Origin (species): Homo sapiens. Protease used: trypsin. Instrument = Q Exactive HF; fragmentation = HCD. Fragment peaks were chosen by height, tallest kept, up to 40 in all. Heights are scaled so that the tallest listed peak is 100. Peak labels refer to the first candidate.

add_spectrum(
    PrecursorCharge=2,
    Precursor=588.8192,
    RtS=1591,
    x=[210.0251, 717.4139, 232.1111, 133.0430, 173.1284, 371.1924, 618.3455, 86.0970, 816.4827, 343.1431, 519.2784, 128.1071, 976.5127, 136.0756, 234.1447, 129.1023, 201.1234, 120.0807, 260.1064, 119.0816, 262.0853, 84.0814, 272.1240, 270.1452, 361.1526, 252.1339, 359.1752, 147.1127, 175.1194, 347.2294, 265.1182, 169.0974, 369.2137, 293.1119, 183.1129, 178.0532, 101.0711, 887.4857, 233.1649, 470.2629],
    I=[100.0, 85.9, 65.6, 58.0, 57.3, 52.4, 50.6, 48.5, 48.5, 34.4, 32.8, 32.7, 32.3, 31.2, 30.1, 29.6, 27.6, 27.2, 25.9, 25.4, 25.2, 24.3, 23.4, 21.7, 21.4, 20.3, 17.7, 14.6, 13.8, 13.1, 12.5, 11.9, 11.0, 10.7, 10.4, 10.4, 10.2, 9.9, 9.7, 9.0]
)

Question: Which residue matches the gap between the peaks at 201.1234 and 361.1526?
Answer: A residue mass of 160.0306, that of cysteine (C) with carbamidomethylation, matches the observed gap of 160.0292.

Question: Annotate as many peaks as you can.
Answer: 147.1127: y(1) +K, 234.1447: y(2) +S, 347.2294: y(3) +I, 519.2784: y(4) +D[Carbamidomethyl], 618.3455: y(5) +V, 717.4139: y(6) +V, 816.4827: y(7) +V, 976.5127: y(8) +C[Carbamidomethyl], 201.1234: b(2) +VT, 361.1526: b(3) +C[Carbamidomethyl], 129.1023: y(1)-H2O, 183.1129: b(2)-H2O, 343.1431: b(3)-H2O, 173.1284: a(2), 232.1111: int(C[Carbamidomethyl]V-CO), 260.1064: int(C[Carbamidomethyl]V), 262.0853: int(TC[Carbamidomethyl]), 272.1240: int(VD[Carbamidomethyl]), 359.1752: int(C[Carbamidomethyl]VV), 371.1924: int(VVD[Carbamidomethyl]), 470.2629: int(VVVD[Carbamidomethyl]), 84.0814: Imm-K-NH3, 86.0970: Imm-L/I, 133.0430: Imm-C(cam)

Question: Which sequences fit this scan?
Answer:
1. VTC[Carbamidomethyl]VVVD[Carbamidomethyl]ISK (high, 90%)

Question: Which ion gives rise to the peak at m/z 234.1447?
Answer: m/z 234.1447 is due to y(2), that is, the last 2 residues (SK), charge 1+.

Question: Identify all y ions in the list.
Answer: y1, y2, y3, y4, y5, y6, y7 and y8.